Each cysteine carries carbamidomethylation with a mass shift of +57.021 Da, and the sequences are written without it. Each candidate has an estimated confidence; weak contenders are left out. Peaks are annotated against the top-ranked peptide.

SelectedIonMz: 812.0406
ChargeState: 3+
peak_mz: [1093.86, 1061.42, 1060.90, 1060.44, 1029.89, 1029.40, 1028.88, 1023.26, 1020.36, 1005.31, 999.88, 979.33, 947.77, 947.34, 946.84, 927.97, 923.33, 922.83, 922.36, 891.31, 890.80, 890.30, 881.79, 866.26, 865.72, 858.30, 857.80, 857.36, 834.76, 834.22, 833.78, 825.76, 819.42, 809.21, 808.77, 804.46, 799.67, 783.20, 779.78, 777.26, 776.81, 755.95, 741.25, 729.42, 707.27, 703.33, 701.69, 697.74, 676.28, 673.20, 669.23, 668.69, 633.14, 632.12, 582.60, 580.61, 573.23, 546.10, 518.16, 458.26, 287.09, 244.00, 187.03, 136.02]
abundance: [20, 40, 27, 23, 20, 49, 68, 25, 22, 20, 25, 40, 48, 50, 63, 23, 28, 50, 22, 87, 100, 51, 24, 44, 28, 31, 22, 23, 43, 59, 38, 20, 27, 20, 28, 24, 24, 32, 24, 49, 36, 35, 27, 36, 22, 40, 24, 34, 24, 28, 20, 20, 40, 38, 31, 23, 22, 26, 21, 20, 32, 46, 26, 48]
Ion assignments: imm. Y (136.02); b2 (187.03); b3 (244.00); b6-18 (573.23); y6 (707.27); y14^2 (808.77); y15^2 (866.26); y16^2 (922.83); y17^2 (979.33); y18^2 (1060.90)
ID: GEGAYLINSEGDRFM(ox)ANYAPSR
Match confidence: 90%
PTMs: oxidation on M15
Calculated mass: 2433.1019 Da
Precursor mass error: -0.8 ppm
Matched intensity: 16%
Cleavages seen: 8 of 21
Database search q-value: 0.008
Species: Trichodesmium erythraeum
Neutral mass: 2433.100 Da

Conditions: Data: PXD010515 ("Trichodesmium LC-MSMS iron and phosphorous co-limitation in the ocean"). Taxonomy: Trichodesmium erythraeum IMS101. The sample: strain: IMS101. For digestion, trypsin was used. The peptides were measured on Orbitrap Fusion. Fragment masses are of low resolution, good to about 0.5 m/z.